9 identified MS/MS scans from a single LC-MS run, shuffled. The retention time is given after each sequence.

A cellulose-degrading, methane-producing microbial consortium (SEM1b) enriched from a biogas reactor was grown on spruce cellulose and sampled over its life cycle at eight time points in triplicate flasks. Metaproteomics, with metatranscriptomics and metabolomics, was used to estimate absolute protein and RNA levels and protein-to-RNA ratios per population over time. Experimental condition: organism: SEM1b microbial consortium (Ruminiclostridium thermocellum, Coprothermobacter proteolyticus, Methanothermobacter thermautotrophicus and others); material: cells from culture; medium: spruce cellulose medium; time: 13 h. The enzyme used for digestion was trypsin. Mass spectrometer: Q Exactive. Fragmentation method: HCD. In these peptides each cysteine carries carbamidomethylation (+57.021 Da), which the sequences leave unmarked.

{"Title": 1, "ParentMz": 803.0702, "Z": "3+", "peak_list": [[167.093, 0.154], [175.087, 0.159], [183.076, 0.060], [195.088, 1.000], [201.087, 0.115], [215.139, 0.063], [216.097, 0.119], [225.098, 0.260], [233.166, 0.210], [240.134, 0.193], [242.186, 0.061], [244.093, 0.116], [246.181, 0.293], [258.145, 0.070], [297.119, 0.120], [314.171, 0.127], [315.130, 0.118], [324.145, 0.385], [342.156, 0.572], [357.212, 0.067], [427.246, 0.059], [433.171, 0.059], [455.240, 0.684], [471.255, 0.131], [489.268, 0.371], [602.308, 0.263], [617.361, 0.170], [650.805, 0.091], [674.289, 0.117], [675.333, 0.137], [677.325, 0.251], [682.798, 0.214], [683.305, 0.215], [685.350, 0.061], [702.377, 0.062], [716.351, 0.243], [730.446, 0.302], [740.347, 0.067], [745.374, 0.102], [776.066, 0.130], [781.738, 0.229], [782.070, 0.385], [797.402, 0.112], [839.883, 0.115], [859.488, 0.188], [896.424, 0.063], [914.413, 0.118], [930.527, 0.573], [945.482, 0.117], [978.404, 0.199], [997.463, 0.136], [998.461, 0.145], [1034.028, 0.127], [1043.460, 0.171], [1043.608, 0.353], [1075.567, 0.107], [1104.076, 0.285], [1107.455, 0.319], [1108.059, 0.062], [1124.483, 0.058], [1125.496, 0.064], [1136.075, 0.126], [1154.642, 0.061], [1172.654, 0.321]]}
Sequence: HGFIFNM[Oxidation]DEKEIAELKNEVK [confident]
Interpreted peaks: 195.088: b2 | 455.240: b4 | 930.527: y8 | 342.156: b3 | 782.070: precursor-CH4SO+++ isotope | 324.145: b3-H2O | 489.268: y4 | 1043.608: y9 | 1172.654: y10 | 1107.455: b9 | 730.446: y6 | 246.181: y2 | 602.308: b5 | 716.351: b6 | 781.738: precursor-CH4SO+++ | 683.305: b11++ isotope | 682.798: b11++ | 240.134: int(EK-H2O) | 859.488: y7 | 1043.460: b9-CH4SO | 617.361: y5 | 167.093: a2 | 471.255: y4-H2O | 314.171: int(EIA) | 216.097: int(NE-CO) | 914.413: b8-CH4SO | 674.289: b11-NH3++ | 244.093: int(NE) | 201.087: int(AE) | 797.402: precursor-NH3+++ | 258.145: int(EK) | 357.212: y3-H2O | 242.186: int(LK) | 1154.642: y10-H2O | 183.076: int(AE-H2O) | 427.246: a4
Eluted at 25.5 min

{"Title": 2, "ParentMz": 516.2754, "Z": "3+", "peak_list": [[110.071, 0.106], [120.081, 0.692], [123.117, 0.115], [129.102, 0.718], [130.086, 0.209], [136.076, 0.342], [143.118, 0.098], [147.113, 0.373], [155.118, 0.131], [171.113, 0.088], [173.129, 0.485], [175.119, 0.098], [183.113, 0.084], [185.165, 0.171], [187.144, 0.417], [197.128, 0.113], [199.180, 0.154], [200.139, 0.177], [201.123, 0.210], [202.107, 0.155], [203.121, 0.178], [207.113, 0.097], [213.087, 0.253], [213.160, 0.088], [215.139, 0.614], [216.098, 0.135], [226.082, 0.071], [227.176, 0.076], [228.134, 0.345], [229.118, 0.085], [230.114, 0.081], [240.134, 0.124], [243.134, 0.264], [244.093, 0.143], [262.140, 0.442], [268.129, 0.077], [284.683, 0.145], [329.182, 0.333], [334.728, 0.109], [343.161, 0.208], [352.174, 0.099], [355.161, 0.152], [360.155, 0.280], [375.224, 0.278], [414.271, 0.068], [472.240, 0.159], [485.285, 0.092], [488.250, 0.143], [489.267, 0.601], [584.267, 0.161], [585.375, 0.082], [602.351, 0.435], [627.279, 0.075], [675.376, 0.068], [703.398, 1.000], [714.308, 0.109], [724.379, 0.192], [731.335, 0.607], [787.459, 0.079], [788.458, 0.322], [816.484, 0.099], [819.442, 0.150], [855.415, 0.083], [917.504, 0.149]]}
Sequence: NEKPDFLTINLDK [confident]
Interpreted peaks: 703.398: y6 | 129.102: y1-H2O | 120.081: Imm-F | 731.335: b6 | 489.267: y4 | 262.140: y2 | 602.351: y5 | 147.113: y1 | 329.182: int(TIN) | 360.155: int(PDF) | 375.224: y3 | 130.086: y1-NH3 | 343.161: int(NLD) | 584.267: b5 | 472.240: y4-NH3 | 355.161: b3-NH3 | 244.093: b2 | 488.250: int(KPDF) | 216.098: a2 | 714.308: b6-NH3 | 816.484: y7 | 226.082: b2-H2O
Eluted at 27.1 min

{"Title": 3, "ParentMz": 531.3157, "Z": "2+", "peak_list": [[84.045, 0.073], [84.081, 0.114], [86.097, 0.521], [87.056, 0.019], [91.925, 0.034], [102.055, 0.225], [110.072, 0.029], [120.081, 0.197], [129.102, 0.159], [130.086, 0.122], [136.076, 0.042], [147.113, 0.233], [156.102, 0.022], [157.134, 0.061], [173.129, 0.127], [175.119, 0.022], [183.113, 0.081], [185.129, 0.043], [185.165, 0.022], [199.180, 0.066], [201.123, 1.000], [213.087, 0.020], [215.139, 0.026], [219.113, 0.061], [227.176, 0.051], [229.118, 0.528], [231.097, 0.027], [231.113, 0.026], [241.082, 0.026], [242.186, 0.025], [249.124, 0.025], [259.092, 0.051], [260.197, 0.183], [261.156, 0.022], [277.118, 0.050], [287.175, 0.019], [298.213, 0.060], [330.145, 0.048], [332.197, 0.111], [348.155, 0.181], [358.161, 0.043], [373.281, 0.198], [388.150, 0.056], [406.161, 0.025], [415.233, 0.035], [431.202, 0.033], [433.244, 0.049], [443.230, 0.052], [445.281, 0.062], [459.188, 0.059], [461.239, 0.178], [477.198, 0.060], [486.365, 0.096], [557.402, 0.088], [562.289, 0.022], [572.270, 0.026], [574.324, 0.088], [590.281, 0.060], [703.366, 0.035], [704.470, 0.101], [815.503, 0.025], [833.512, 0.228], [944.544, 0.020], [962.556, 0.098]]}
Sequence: VEEFAIIIK [confident]
Interpreted peaks: 201.123: a2 | 229.118: b2 | 86.097: Imm-L/I | 147.113: y1 | 833.512: y7 | 102.055: Imm-E | 373.281: y3 | 120.081: Imm-F | 260.197: y2 | 348.155: int(EFA) | 461.239: int(EFAI) | 129.102: y1-H2O | 130.086: y1-NH3 | 84.081: Imm-K-NH3 | 332.197: int(FAI) | 704.470: y6 | 962.556: y8 | 486.365: y4 | 557.402: y5 | 84.045: Imm-E-H2O | 199.180: int(II-CO) | 445.281: int(FAII) | 157.134: int(AI-CO) | 219.113: int(FA) | 477.198: int(EEFA) | 298.213: int(AII) | 388.150: int(EEF-H2O) | 227.176: int(II) | 259.092: int(EE) | 277.118: int(EF) | 330.145: int(EFA-H2O) | 358.161: b3 | 185.129: int(AI) | 231.097: int(EE-CO) | 241.082: int(EE-H2O) | 242.186: y2-H2O | 249.124: int(EF-CO) | 815.503: y7-H2O | 406.161: int(EEF) | 944.544: y8-H2O
Eluted at 33.1 min

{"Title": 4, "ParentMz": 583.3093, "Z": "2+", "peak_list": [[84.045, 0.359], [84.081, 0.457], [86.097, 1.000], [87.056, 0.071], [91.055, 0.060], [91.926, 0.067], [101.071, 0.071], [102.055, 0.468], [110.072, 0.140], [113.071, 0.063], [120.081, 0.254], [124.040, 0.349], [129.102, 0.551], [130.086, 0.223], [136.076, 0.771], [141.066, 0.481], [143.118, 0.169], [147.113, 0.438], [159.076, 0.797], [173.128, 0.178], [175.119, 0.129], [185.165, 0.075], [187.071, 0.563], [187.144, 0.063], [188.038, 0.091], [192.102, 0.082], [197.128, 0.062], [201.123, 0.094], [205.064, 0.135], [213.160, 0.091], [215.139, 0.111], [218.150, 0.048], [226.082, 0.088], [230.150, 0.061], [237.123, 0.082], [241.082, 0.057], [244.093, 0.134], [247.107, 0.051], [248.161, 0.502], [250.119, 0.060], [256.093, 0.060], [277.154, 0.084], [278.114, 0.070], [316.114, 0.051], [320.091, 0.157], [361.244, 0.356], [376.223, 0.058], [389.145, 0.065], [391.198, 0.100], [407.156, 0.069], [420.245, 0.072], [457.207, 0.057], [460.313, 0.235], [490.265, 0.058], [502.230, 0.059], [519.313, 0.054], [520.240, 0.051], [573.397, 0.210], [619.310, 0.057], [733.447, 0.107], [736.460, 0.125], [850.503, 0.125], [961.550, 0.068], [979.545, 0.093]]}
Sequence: GEENYLVITK [confident]
Interpreted peaks: 86.097: Imm-L/I | 159.076: a2 | 136.076: Imm-Y | 187.071: b2 | 129.102: y1-H2O | 248.161: y2 | 102.055: Imm-E | 84.081: Imm-K-NH3 | 147.113: y1 | 84.045: Imm-E-H2O | 361.244: y3 | 460.313: y4 | 130.086: y1-NH3 | 573.397: y5 | 244.093: int(EN) | 850.503: y7 | 736.460: y6 | 215.139: int(IT) | 391.198: int(NYL) | 979.545: y8 | 213.160: int(LV) | 226.082: int(EN-H2O) | 277.154: int(YL) | 185.165: int(LV-CO) | 87.056: Imm-N | 278.114: int(NY) | 407.156: int(ENY) | 389.145: int(ENY-H2O) | 187.144: int(IT-CO) | 197.128: int(IT-H2O) | 230.150: y2-H2O | 250.119: int(NY-CO) | 376.223: int(YLV) | 490.265: int(NYLV) | 316.114: b3 | 520.240: int(ENYL)
Eluted at 21.2 min

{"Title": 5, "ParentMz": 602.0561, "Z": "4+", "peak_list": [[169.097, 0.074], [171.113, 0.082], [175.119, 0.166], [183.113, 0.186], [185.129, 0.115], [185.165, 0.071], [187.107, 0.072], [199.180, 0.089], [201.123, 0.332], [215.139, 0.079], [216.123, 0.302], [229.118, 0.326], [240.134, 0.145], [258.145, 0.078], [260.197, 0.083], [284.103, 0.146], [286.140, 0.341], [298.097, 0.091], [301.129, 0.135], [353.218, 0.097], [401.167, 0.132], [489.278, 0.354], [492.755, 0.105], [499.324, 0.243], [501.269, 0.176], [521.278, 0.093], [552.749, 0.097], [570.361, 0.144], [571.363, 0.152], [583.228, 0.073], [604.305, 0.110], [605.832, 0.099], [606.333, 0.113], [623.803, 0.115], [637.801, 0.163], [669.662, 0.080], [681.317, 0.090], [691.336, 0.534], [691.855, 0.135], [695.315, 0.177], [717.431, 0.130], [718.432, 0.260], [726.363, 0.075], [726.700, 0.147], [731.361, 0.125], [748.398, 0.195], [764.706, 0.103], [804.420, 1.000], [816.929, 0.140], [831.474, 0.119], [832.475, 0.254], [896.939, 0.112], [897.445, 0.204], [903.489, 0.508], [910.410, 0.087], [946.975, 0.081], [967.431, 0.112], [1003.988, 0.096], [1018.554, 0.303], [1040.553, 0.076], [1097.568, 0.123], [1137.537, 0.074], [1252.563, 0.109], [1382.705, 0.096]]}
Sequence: IDGIDVCHLGDLGHVLSDSQVR [confident]
Interpreted peaks: 804.420: y7 | 691.336: y6 | 903.489: y8 | 489.278: y4 | 286.140: b3 | 201.123: a2 | 229.118: b2 | 897.445: y16++ isotope | 748.398: y14++ | 175.119: y1 | 726.700: y20+++ isotope | 816.929: y15++ | 691.855: y13++ | 401.167: int(DGID) | 1097.568: y10 | 606.333: y11++ isotope | 896.939: y16++ | 604.305: y5 | 764.706: y21+++ | 605.832: y11++ | 1382.705: y13 | 1003.988: y18++ | 298.097: int(CH) | 910.410: b8 | 171.113: int(GI) | 669.662: y18+++ | 258.145: a3 | 1040.553: y9 | 726.363: y20+++
Another precursor seems to contribute: AIWNFAPAALK [z=2] - 185.129: b2 | 260.197: y2 | 499.324: y5 | 570.361: y6 | 717.431: y7 | 831.474: y8
Eluted at 39.6 min

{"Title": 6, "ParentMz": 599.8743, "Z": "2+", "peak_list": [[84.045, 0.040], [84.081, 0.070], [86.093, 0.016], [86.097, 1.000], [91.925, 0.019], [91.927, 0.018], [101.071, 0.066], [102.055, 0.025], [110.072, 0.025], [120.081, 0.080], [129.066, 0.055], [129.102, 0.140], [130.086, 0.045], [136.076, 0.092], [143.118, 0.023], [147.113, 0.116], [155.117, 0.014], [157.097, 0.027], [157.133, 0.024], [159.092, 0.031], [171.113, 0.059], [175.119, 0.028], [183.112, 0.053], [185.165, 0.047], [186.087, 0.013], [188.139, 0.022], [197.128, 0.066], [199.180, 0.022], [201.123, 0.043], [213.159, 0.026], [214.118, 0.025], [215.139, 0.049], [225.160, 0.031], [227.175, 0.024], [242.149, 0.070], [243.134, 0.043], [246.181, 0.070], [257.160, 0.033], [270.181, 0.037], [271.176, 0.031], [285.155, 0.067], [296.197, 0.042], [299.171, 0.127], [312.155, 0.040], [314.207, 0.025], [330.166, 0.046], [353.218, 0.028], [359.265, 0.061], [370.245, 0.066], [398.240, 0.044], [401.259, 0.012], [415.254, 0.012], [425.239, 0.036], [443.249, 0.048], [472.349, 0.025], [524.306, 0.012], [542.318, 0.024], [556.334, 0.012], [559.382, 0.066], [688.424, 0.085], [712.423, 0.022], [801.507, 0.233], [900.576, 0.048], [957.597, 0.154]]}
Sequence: GAIGVIESLIVK [confident]
Interpreted peaks: 86.097: Imm-L/I | 801.507: y7 | 957.597: y9 | 129.102: y1-H2O | 299.171: b4 | 147.113: y1 | 688.424: y6 | 242.149: b3 | 84.081: Imm-K-NH3 | 246.181: y2 | 101.071: a2 | 559.382: y5 | 370.245: a5 | 359.265: y3 | 171.113: int(IG) | 129.066: b2 | 183.112: int(SL-H2O) | 215.139: int(IE-CO) | 443.249: int(IESL) | 900.576: y8 | 185.165: int(VI-CO) | 330.166: int(IES) | 130.086: y1-NH3 | 398.240: b5 | 243.134: int(IE) | 201.123: int(SL) | 296.197: int(SLI-H2O) | 84.045: Imm-E-H2O | 312.155: int(IES-H2O) | 270.181: int(IGV) | 271.176: a4 | 157.097: int(GV) | 213.159: int(VI) | 472.349: y4 | 102.055: Imm-E | 314.207: int(SLI) | 227.175: int(LI) | 143.118: int(IG-CO) | 199.180: int(LI-CO) | 401.259: y7++
Eluted at 49.6 min

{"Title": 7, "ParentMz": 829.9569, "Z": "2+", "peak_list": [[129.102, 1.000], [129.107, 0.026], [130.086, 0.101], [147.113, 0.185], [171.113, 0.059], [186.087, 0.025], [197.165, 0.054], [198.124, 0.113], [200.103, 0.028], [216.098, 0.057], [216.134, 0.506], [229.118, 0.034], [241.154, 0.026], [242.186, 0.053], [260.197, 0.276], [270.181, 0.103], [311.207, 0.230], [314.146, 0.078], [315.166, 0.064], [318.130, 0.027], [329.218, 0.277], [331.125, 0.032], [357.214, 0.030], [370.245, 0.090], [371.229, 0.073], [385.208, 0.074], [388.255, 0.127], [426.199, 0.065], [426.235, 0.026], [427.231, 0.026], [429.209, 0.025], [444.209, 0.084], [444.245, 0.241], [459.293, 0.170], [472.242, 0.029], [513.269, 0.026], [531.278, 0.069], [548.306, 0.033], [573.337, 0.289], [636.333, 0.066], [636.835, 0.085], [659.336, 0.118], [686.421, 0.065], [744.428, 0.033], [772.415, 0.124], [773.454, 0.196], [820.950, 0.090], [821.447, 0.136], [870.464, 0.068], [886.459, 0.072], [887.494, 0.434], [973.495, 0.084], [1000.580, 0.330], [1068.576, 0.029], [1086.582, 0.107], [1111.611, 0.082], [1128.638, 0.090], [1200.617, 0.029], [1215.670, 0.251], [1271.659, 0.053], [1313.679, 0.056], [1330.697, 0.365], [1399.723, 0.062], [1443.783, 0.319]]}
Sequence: SKLDSQINSINAQLK [confident]
Interpreted peaks: 129.102: y1-H2O | 216.134: b2 | 887.494: y8 | 1330.697: y12 | 1000.580: y9 | 1443.783: y13 | 573.337: y5 | 329.218: b3 | 260.197: y2 | 1215.670: y11 | 444.245: b4 | 311.207: b3-H2O | 773.454: y7 | 147.113: y1 | 459.293: y4 | 821.447: precursor-NH3++ | 388.255: y3 | 772.415: b7 | 659.336: b6 | 198.124: b2-H2O | 1086.582: b10 | 130.086: y1-NH3 | 370.245: y3-H2O | 820.950: precursor-H2O++ | 1128.638: y10 | 636.835: b12++ isotope | 444.209: int(LDSQ) | 973.495: b9 | 1111.611: y10-NH3 | 314.146: int(NAQ) | 371.229: y3-NH3 | 886.459: b8 | 531.278: b5 | 870.464: y8-NH3 | 636.333: b12++ | 686.421: y6 | 315.166: int(INS) | 1399.723: b13 | 216.098: int(SQ) | 1313.679: y12-NH3 | 242.186: y2-H2O | 1271.659: b12 | 229.118: int(LD) | 744.428: a7 | 331.125: int(DSQ) | 357.214: int(KLD) | 1200.617: b11 | 1068.576: b10-H2O | 200.103: int(AQ) | 427.231: int(INAQ) | 426.235: b4-H2O | 513.269: b5-H2O | 429.209: int(NSIN) | 186.087: int(NA)
Eluted at 18.7 min

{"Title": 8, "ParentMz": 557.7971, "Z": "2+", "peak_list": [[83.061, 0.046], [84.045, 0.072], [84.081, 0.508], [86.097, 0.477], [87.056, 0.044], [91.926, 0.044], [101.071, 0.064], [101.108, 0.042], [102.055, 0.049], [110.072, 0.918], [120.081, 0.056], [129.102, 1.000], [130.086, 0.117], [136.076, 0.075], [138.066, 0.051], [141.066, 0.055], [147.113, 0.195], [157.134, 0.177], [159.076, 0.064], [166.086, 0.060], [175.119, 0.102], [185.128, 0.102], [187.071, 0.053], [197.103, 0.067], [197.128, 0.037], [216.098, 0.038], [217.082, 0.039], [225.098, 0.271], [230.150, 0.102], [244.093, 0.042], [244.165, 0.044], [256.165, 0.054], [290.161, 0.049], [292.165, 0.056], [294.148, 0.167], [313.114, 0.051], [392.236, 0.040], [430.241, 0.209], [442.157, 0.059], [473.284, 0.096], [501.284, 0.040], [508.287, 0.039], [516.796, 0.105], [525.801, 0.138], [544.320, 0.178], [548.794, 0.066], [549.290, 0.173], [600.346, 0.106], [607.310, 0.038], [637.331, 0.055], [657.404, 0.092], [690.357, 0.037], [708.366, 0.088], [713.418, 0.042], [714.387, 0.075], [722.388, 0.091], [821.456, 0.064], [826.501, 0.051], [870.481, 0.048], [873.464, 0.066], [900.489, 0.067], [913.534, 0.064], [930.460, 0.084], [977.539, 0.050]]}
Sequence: HSLAVEAIM[Oxidation]K [fairly confident]
Interpreted peaks: 129.102: y1-H2O | 110.072: Imm-H | 84.081: Imm-K-NH3 | 86.097: Imm-L/I | 225.098: b2 | 147.113: y1 | 549.290: precursor-NH3++ | 294.148: y2 | 525.801: precursor-CH4SO++ | 130.086: y1-NH3 | 230.150: y2-CH4SO | 708.366: b7 | 84.045: Imm-E-H2O | 197.103: a2 | 548.794: precursor-H2O++ | 913.534: y9-CH4SO | 821.456: b8 | 637.331: b6 | 826.501: y8-CH4SO | 977.539: y9 | 102.055: Imm-E | 101.108: Imm-K | 713.418: y7-CH4SO | 508.287: b5 | 607.310: y5 | 690.357: b7-H2O
Eluted at 13.2 min

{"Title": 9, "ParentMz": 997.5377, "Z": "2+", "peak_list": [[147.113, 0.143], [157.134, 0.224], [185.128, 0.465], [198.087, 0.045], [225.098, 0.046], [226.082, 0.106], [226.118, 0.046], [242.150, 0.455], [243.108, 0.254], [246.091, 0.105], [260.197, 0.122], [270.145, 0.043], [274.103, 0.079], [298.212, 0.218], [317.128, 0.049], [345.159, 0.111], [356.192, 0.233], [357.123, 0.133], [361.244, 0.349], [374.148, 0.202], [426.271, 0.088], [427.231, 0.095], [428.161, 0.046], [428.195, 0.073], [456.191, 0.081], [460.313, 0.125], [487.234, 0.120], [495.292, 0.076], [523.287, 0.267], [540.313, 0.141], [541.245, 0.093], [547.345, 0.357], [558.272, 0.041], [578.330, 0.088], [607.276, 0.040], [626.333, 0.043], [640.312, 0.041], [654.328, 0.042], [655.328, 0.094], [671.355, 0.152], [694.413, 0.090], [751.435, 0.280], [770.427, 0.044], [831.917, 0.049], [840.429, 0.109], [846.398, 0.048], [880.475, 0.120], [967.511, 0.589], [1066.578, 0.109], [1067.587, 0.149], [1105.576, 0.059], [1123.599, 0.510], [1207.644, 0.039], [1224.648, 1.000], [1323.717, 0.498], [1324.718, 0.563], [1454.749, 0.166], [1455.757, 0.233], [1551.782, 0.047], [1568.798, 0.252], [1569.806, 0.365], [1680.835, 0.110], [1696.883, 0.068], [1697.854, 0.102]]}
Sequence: ALIQNMVTGVSEGFSVTLK [confident]
Interpreted peaks: 1224.648: y12 | 967.511: y9 | 1324.718: y13 isotope | 1123.599: y11 | 1323.717: y13 | 185.128: b2 | 242.150: int(IQ) | 1569.806: y15 isotope | 547.345: y5 | 361.244: y3 | 751.435: y7 | 523.287: b5-NH3 | 243.108: int(QN) | 1568.798: y15 | 356.192: int(IQN) | 1455.757: y14 isotope | 157.134: a2 | 298.212: b3 | 374.148: int(QNM) | 1454.749: y14 | 671.355: b6 | 147.113: y1 | 540.313: b5 | 460.313: y4 | 260.197: y2 | 487.234: int(IQNM) | 880.475: y8 | 345.159: int(NMV) | 1066.578: y10 | 246.091: int(NM) | 694.413: y6 | 426.271: b4 | 274.103: int(SEG) | 1551.782: y15-NH3 | 770.427: b7 | 654.328: b6-NH3
Eluted at 50.4 min